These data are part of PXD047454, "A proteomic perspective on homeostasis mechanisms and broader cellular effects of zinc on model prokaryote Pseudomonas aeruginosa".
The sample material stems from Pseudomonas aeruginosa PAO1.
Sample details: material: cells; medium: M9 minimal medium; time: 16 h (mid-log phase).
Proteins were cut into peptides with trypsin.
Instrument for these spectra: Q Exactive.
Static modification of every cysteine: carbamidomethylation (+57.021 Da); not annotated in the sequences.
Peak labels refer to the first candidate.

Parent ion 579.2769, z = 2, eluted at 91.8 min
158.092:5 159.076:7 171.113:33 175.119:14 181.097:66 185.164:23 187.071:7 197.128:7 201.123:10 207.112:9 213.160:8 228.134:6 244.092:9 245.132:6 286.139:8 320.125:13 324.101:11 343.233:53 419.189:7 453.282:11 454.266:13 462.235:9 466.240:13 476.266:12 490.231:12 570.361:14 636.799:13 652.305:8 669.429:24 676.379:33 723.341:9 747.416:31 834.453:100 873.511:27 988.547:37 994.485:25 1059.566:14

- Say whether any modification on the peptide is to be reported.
  None to report.

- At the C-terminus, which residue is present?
  Arginine, i.e. R.

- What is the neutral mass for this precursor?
  1156.539 Da, which is the difference m/z − 1.00728 multiplied by 2.

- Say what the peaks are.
  175.119 y1
476.266 y4
676.379 y6
747.416 y7
834.453 y8
994.485 y9
324.101 b2
158.092 y1-NH3

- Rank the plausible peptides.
  YCSASIMLGR [0.99]
Probably co-isolated: VADGFVVQPVK [z=2] - b2 171.113, b3 286.139, y3 343.233, b5 490.231, y5 570.361, y6 669.429, y9 988.547